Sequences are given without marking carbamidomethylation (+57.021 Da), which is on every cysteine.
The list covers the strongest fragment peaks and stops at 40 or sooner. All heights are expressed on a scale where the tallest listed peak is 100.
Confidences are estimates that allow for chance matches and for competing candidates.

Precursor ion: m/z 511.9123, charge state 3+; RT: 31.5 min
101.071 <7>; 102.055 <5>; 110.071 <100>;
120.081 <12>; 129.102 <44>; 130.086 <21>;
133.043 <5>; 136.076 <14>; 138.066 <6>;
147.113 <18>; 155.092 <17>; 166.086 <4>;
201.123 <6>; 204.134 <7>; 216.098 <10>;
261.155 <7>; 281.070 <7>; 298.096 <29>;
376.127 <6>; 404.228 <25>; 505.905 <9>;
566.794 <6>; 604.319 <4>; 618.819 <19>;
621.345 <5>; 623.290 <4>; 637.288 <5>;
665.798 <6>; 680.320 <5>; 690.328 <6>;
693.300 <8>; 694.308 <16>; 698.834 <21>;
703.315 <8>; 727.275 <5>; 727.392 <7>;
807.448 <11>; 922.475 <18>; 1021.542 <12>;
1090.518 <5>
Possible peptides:
#1 HCSQVDSVRGFGGK: 99%
Formula: C63H100N22O21S | Matched intensity: 82% | Bond coverage: 9 of 13 | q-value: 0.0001 | Taxon: Homo sapiens | Observed mass: 1532.715 Da | Order not fixed by the main ion series: S3-Q4, S7-V8, R9-F11
Explained peaks:
m/z 101.071: imm(Q)
m/z 110.071: imm(H)
m/z 120.081: imm(F)
m/z 129.102: y1-H2O
m/z 130.086: y1-NH3
m/z 133.043: imm(C(cam))
m/z 147.113: y1
m/z 204.134: y2
m/z 216.098: int. SQ
m/z 261.155: y3
m/z 298.096: b2
m/z 376.127: int. CSQ
m/z 404.228: y8++
m/z 505.905: prec-H2O+++
m/z 566.794: y11-NH3++
m/z 604.319: y6-NH3
m/z 618.819: y12++
m/z 621.345: y6
m/z 637.288: b11++
m/z 665.798: b12++
m/z 690.328: y13-NH3++
m/z 694.308: b13++
m/z 698.834: y13++
m/z 727.275: b6
m/z 807.448: y8
m/z 922.475: y9
m/z 1021.542: y10

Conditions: The sample was obtained from Homo sapiens. Conditions of this sample: material: brain; extract: sarkosyl-insoluble fraction; method: label-free LC-MS/MS, Q Exactive Plus. Peptides were produced with trypsin as the protease. Fragmentation | HCD.